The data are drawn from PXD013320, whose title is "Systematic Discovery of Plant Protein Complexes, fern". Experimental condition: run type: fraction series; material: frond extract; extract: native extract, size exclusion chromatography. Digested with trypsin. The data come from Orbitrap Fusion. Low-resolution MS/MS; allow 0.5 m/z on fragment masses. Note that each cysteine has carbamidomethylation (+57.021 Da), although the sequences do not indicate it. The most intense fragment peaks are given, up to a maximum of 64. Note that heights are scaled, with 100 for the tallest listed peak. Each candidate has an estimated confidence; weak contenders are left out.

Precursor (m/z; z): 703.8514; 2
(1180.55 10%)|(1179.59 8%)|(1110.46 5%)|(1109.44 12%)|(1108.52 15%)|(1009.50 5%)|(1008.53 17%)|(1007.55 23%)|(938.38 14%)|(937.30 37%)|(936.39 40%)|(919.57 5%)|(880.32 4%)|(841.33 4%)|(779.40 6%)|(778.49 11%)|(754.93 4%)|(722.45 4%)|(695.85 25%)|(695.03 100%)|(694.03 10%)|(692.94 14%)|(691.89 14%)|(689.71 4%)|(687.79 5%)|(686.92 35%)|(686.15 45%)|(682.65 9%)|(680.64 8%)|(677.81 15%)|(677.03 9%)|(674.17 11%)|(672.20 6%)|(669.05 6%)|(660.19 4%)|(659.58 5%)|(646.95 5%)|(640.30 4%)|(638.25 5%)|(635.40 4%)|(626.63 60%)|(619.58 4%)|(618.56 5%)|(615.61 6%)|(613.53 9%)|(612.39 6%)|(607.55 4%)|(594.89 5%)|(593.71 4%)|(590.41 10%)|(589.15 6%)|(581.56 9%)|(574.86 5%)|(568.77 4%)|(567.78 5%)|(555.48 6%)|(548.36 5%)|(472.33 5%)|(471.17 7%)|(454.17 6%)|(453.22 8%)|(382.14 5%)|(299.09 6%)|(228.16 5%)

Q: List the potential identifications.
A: {"LNATAGTTEEMLR": "very high, 99%"}

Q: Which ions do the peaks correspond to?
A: 228.16 [b2] | 299.09 [b3] | 382.14 [b4-H2O] | 453.22 [b5-H2O] | 471.17 [b5] | 548.36 [y4] | 581.56 [y11-H2O^2] | 590.41 [y11^2] | 612.39 [b7-NH3] | 695.03 [prec-H2O^2] | 778.49 [y6] | 779.40 [y6 iso1] | 841.33 [b9-H2O] | 919.57 [y8-NH3] | 936.39 [y8] | 1007.55 [y9] | 1008.53 [y9 iso1] | 1108.52 [y10] | 1109.44 [y10 iso1] | 1179.59 [y11]

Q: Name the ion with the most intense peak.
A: The identity of the m/z 695.03 peak is prec-H2O^2: the whole peptide after loss of water.